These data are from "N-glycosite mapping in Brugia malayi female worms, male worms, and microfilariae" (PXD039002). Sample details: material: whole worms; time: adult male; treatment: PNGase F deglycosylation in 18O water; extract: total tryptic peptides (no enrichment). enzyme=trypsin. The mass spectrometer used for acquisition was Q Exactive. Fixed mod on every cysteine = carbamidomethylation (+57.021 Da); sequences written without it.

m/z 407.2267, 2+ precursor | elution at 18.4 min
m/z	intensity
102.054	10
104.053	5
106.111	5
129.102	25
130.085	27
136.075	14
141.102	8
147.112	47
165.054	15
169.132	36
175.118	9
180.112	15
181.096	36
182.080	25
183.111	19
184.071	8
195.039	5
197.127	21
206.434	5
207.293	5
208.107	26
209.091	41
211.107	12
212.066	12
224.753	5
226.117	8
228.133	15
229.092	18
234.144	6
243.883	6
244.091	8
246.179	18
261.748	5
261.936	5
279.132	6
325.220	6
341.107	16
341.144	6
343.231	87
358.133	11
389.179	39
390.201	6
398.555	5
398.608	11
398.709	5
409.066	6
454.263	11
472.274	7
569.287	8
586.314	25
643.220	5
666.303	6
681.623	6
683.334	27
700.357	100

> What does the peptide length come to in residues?
Residue count: 7.

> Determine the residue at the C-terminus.
Lysine, i.e. K.

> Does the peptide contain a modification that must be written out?
None.

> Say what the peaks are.
147.112: y1 +K
246.179: y2 +V
343.231: y3 +P
472.274: y4 +E
586.314: y5 +N
700.357: y6 +N
228.133: b2 +IN
129.102: y1-H2O
130.085: y1-NH3
325.220: y3-H2O
454.263: y4-H2O
569.287: y5-NH3
683.334: y6-NH3
211.107: b2-NH3
398.709: precursor-NH3++
169.132: int(PV-CO)
197.127: int(PV)
229.092: int(NN)
244.091: int(NE)
341.144: int(NEP)
358.133: int(NNE)
102.054: immonium E

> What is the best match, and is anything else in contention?
- INNEPVK (confidence 0.99)